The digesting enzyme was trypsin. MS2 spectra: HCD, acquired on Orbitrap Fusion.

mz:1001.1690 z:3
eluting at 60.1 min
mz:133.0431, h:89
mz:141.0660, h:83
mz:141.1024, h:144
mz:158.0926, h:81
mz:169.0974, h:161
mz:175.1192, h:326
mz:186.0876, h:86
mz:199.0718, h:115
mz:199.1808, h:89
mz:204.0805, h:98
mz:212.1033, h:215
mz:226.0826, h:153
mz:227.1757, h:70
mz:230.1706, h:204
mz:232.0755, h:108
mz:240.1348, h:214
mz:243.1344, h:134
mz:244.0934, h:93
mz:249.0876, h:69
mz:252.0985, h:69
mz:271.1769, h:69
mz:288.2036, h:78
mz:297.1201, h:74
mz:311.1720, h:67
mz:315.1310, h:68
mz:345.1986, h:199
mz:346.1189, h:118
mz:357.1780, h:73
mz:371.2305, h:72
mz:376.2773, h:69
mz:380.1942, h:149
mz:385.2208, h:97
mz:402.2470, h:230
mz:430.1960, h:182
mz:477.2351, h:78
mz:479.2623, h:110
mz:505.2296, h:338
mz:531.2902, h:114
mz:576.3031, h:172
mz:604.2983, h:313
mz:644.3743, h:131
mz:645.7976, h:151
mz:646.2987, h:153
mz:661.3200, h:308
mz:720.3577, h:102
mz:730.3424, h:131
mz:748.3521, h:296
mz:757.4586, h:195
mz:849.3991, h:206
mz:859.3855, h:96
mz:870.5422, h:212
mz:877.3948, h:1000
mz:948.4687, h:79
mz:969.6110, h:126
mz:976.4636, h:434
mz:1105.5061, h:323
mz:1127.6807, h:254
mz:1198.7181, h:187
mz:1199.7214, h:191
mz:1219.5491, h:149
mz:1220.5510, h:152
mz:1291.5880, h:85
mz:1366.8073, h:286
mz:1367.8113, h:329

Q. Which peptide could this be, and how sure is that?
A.
1. (tmt)-DC(cam)VGSEVENAC(cam)ANPAAGTVILLENLR [very high, 99%]

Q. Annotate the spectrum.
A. {"133.0431": "imm. C(cam)", "141.1024": "int. PA-CO", "158.0926": "y1-NH3", "169.0974": "int. PA", "175.1192": "y1", "186.0876": "int. NA", "199.1808": "int. IL-CO", "204.0805": "int. AC(cam)-CO", "212.1033": "int. NP", "226.0826": "int. EN-H2O", "227.1757": "int. IL", "230.1706": "whole tag", "232.0755": "int. AC(cam)", "240.1348": "int. PAA", "243.1344": "int. LE", "244.0934": "int. EN", "271.1769": "y2-NH3", "288.2036": "y2", "297.1201": "int. ENA-H2O", "315.1310": "int. ENA", "345.1986": "b1", "346.1189": "int. NAC(cam)", "357.1780": "int. LEN", "371.2305": "int. GTVI", "385.2208": "y3-NH3", "402.2470": "y3", "477.2351": "a2", "505.2296": "b2", "531.2902": "y4", "576.3031": "a3", "604.2983": "b3", "644.3743": "y5", "661.3200": "b4", "720.3577": "a5", "730.3424": "b5-H2O", "748.3521": "b5", "757.4586": "y6", "849.3991": "a6", "859.3855": "b6-H2O", "870.5422": "y7", "877.3948": "b6", "948.4687": "a7", "969.6110": "y8", "976.4636": "b7", "1105.5061": "b8", "1127.6807": "y10", "1198.7181": "y11", "1199.7214": "y11+i", "1219.5491": "b9", "1220.5510": "b9+i", "1366.8073": "y13", "1367.8113": "y13+i"}

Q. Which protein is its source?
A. Phosphoglycerate kinase 1 (Pgk1, P16617), residues 98 to 123.

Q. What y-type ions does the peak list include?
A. y1, y2, y3, y4, y5, y6, y7, y8, y10, y11 and y13.